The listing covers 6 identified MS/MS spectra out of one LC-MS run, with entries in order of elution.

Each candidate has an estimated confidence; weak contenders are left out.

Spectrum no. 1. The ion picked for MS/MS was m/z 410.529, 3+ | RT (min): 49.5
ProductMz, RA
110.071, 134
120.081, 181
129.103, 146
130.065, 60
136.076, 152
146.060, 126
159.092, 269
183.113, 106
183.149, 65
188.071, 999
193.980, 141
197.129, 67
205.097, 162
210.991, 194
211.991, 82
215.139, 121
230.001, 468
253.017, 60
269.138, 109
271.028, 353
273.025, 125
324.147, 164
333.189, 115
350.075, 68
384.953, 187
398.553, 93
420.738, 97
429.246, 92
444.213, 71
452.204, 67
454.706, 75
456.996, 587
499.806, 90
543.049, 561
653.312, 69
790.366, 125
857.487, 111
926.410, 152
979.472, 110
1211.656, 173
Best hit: WHQKDSGSVW [probable]
Order not shown by the fragments: W1-H2, K4-S8
Annotation: [(205.097, "y1 +W"), (324.147, "b2 +WH"), (452.204, "b3 +Q"), (926.410, "b8"), (454.706, "b8-H2O²⁺"), (110.071, "imm H"), (159.092, "imm W")]

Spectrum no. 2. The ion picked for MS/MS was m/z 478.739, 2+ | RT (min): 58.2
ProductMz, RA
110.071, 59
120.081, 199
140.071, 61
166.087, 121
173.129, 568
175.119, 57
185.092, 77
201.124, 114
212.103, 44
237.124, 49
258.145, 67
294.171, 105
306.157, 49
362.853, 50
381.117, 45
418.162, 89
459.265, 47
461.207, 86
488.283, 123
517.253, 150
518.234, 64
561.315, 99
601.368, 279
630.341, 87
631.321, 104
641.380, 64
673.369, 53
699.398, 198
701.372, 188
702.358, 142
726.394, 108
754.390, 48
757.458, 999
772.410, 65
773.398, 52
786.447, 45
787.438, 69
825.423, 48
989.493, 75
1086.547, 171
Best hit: MATGHPMVI [probable]
Order not shown by the fragments: T3-H5, P6-I9
Annotation: [(459.265, "y4"), (754.390, "y7 +TGH"), (825.423, "y8 +A"), (110.071, "imm H")]
Probable co-eluting peptide: TVGVIAIER [z=2] - y1 175.119, b2 201.124, b3 258.145, y4 488.283, y5 601.368, y7 757.458

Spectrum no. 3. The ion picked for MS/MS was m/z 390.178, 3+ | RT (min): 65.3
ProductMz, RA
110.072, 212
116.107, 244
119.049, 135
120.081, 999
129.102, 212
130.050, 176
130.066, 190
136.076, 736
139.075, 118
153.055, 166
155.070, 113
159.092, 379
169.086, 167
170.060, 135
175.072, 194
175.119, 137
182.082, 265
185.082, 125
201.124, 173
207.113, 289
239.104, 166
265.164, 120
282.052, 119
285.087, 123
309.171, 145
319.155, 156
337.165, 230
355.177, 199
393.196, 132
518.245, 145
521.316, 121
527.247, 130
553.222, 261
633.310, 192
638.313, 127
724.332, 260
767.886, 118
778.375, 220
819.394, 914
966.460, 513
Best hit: DSFWRHTGY [confident]
Order not shown by the fragments: R5-T7
Annotation: [(182.082, "y1 +Y"), (239.104, "y2 +G"), (633.310, "y5 +RHT"), (819.394, "y6 +W"), (966.460, "y7 +F"), (527.247, "y8²⁺ +S"), (518.245, "y8-H2O²⁺"), (175.072, "a2"), (110.072, "imm H"), (120.081, "imm F"), (136.076, "imm Y"), (159.092, "imm W")]

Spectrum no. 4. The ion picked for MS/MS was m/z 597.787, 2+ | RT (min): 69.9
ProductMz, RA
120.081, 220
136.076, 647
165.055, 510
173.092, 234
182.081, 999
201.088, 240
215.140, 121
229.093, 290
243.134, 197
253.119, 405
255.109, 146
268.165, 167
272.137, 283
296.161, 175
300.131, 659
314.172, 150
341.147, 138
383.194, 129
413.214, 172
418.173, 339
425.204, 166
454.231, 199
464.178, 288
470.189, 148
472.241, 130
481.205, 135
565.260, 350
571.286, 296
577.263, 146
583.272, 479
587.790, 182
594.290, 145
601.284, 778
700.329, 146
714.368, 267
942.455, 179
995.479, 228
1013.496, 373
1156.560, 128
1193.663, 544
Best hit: EAIESAIGGNAY [confident]
Order not shown by the fragments: E1-A2, E4-A6, G8-N10
Annotation: [(182.081, "y1 +Y"), (253.119, "y2 +A"), (481.205, "y5 +GGN"), (594.290, "y6 +I"), (201.088, "b2 +EA"), (314.172, "b3 +I"), (601.284, "b6 +ESA"), (714.368, "b7 +I"), (942.455, "b10 +GGN"), (1013.496, "b11 +A"), (464.178, "y5-NH3"), (577.263, "y6-NH3"), (296.161, "b3-H2O"), (425.204, "b4-H2O"), (583.272, "b6-H2O"), (995.479, "b11-H2O"), (173.092, "a2"), (215.140, "IE-CO internal"), (229.093, "GGN internal"), (243.134, "IE internal"), (300.131, "GGNA internal"), (136.076, "imm Y")]

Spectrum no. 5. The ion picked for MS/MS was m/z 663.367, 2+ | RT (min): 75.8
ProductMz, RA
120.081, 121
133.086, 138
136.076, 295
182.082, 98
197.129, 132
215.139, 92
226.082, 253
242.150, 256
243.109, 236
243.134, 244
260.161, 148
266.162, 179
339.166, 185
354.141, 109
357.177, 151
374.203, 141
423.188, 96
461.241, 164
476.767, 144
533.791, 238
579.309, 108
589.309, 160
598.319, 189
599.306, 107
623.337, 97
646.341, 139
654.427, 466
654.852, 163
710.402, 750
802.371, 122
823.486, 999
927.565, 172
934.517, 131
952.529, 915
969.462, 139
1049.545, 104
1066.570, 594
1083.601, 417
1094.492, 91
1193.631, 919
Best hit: KHSMILLENQI [confident]
Order not shown by the fragments: K1-H2, S3-L6, Q10-I11
Annotation: [(260.161, "y2 +QI"), (374.203, "y3 +N"), (266.162, "b2 +KH"), (710.402, "b6"), (823.486, "b7 +L"), (952.529, "b8 +E"), (476.767, "b8²⁺"), (1066.570, "b9 +N"), (533.791, "b9²⁺"), (242.150, "y2-H2O"), (243.134, "y2-NH3"), (357.177, "y3-NH3"), (598.319, "y5-H2O"), (599.306, "y5-NH3"), (579.309, "b5-H2O"), (934.517, "b8-H2O"), (1049.545, "b9-NH3"), (589.309, "b10-NH3²⁺"), (654.852, "parent-NH3²⁺"), (243.109, "NQ internal")]

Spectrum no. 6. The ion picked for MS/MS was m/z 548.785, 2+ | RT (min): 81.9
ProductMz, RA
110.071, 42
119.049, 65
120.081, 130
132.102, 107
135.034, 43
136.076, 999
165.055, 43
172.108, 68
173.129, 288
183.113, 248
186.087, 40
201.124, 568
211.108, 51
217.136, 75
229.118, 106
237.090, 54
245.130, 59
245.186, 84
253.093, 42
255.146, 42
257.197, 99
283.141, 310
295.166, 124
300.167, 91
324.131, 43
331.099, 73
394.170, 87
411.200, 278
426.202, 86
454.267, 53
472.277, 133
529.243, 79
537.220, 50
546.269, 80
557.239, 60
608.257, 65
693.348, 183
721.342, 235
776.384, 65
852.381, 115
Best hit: FHDHALMII [confident]
Order not shown by the fragments: F1-H4
Annotation: [(132.102, "y1 +I"), (245.186, "y2 +I"), (537.220, "b4"), (608.257, "b5 +A"), (721.342, "b6 +L"), (852.381, "b7 +M"), (693.348, "a6"), (110.071, "imm H"), (120.081, "imm F")]

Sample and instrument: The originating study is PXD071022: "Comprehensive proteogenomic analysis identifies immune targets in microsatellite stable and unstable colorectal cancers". Sample organism: Homo sapiens. Conditions of this sample: material: primary tumor tissue (colon); clinical group: colorectal adenocarcinoma; extract: HLA class I peptides (W6/32 immunoprecipitation). Which protease was used? None; the peptides were measured undigested. Acquisition instrument: Orbitrap Ascend.